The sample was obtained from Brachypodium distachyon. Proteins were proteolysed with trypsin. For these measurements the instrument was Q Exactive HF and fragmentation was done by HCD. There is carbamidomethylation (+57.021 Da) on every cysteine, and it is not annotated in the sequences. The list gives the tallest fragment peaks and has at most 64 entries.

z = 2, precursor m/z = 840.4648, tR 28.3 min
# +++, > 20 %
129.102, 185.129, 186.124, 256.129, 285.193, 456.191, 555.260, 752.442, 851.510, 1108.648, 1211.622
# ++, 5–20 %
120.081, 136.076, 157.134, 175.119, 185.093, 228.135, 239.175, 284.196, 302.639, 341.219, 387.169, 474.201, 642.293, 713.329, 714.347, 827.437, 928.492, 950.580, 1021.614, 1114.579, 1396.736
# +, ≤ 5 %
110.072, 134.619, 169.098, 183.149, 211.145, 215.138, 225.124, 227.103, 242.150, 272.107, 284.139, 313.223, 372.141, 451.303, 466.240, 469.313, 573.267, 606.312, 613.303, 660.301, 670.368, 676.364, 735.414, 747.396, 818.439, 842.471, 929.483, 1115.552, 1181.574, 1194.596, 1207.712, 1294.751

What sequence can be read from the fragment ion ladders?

Given a precursor m/z of 840.4648 and a charge of 2+, the neutral mass equals 1678.915 Da.

Stepping through the y ions from the C-terminus, beginning from water plus a proton (19.018):
y1 175.119: +156.101 = R
y ion 466.240: +291.121 = perhaps Q + Y (order unknown)
y ion 613.303: +147.063 = F
y ion 714.347: +101.044 = T
y ion 827.437: +113.090 = L/I
y ion 928.492: +101.055 = T
y ion 1114.579: +186.087 = W
y ion 1211.622: +97.043 = P
y ion 1396.736: +185.114 = perhaps G + K (order unknown)
Taking the last y ion from MH+ leaves 283.19 = an unresolved gap

Series: b; read from: N-terminus; start: a proton (1.007):
b2 185.129: +184.122 = perhaps A + L/I (order unknown)
b3 284.196: +99.067 = V
b4 341.219: +57.023 = G
b5 469.313: +128.094 = K
b7 752.442: +283.129 = perhaps P + W (order unknown)

Result: <gap 184.122>VGKPWTLTF<gap 291.121>R, incomplete where a mass is shown. Leu and Ile weigh the same, so both are written L.

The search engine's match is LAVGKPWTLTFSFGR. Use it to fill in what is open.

184.122 Da is LA, whose residues add up to 184.121.
291.121 Da is SFG, whose residues add up to 291.122.
The peptide's calculated mass is 1678.920 Da.

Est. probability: 0.99
Fragment matches: 120.081 (imm F) | 157.134 (a2) | 175.119 (y1) | 185.129 (b2) | 228.135 (int(AVG)) | 284.196 (b3) | 285.193 (int(VGK)) | 313.223 (a4) | 341.219 (b4) | 451.303 (b5-H2O) | 466.240 (y4) | 469.313 (b5) | 606.312 (y10(2+)) | 613.303 (y5) | 670.368 (y11(2+)) | 714.347 (y6) | 735.414 (b7-NH3) | 752.442 (b7) | 827.437 (y7) | 928.492 (y8) | 1114.579 (y9) | 1194.596 (y10-NH3) | 1211.622 (y10) | 1396.736 (y12)